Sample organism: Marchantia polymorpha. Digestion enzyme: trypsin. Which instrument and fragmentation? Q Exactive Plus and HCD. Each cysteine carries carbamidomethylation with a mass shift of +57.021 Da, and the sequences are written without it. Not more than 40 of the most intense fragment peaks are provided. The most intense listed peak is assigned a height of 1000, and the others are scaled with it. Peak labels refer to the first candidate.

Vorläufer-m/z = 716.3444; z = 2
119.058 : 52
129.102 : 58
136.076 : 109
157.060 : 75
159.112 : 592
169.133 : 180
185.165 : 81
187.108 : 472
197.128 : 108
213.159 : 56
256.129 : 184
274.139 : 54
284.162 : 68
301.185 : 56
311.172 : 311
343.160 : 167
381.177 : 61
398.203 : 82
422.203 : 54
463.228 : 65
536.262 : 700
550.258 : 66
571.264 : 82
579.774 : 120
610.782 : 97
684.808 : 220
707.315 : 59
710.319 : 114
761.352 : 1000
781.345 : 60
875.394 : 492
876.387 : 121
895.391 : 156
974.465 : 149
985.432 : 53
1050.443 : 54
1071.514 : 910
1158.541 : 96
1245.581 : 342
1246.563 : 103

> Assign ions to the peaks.
463.228 y4, 550.258 y5, 761.352 y7, 381.177 y7++, 875.394 y8, 974.465 y9, 1071.514 y10, 536.262 y10++, 1158.541 y11, 579.774 y11++, 1245.581 y12, 187.108 b2, 274.139 b3, 571.264 y11-NH3++, 256.129 b3-H2O, 343.160 b4-H2O, 159.112 a2, 169.133 int. PV-CO, 197.128 int. PV, 284.162 int. SPV, 311.172 int. PVN, 398.203 int. SPVN

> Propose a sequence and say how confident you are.
SVSSPVNPNSNSSR
Reliability: 0.99

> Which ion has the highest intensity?
m/z 761.352: y7, the last 7 residues (PNSNSSR), charge 1+.

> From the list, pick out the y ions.
y4, y5, y7, y8, y9, y10, y11 and y12.

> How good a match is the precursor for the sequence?
The expected m/z is 716.3448, making the error -0.5 ppm.